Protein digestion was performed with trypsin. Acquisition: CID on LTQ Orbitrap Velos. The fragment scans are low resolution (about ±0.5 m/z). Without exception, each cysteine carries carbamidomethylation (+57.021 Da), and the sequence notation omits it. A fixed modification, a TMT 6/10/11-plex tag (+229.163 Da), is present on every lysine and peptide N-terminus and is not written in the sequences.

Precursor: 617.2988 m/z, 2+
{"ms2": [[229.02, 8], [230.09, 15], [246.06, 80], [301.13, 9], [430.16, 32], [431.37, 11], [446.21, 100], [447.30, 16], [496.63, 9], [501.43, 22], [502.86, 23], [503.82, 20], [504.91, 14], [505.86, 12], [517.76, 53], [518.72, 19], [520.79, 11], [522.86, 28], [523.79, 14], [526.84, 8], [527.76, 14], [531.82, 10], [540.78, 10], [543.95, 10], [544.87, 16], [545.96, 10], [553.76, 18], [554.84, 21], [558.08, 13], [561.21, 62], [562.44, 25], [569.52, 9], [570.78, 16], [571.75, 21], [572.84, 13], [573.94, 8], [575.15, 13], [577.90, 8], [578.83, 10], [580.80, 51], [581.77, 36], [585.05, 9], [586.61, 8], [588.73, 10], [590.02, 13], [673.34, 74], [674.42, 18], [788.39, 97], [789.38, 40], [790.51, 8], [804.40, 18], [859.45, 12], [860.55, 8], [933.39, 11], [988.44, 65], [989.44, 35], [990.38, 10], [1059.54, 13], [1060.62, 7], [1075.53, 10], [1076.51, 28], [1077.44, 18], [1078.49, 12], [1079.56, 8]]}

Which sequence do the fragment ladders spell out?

Neutral mass 1232.583 Da (precursor m/z 617.2988, 2+).

Stepping through the y ions from the C-terminus, beginning from water plus a proton (19.018):
y2 246.06: +227.04 = perhaps A + R, or L/I + N, or Q + V (order unknown)
y4 446.21: +200.15 = perhaps A + E, or L/I + S, or T + V (order unknown)
y5 561.21: +115.00 = D
y 804.40: +243.19 = perhaps D + Q, or E + N, or G + W, or R + S (order unknown)
y 933.39: +128.99 = E
MH+ exceeds the last y ion by 300.20, corresponding to A with the terminal +229.16

b series, read from the N-terminus, starting from a proton (1.007):
b1 301.13: +300.12 = A with the terminal +229.16
b2 430.16: +129.03 = E
b3 501.43: +71.27 = A
b5 673.34: +171.91 = perhaps A + T, or D + G (order unknown)
b6 788.39: +115.05 = D
b7 859.45: +71.06 = A
b8 988.44: +128.99 = E
b9 1059.54: +71.10 = A
Step from the last b ion to MH+ less water: 156.04 = R

Sequence with mass gaps: AEA<171.91>DAEAR.

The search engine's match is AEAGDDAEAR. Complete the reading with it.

GD weighs 172.048, for the gap of 171.91.
The whole peptide comes to 1232.584 Da, against 1232.583 measured.

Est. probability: 0.99
Ion assignments: 229.02 -> y2-NH3, 246.06 -> y2, 301.13 -> b1, 430.16 -> b2, 446.21 -> y4, 447.30 -> y4 13C, 501.43 -> b3, 561.21 -> y5, 673.34 -> b5, 674.42 -> b5 13C, 788.39 -> b6, 789.38 -> b6 13C, 804.40 -> y8, 859.45 -> b7, 860.55 -> b7 13C, 933.39 -> y9, 988.44 -> b8, 989.44 -> b8 13C, 1059.54 -> b9, 1060.62 -> b9 13C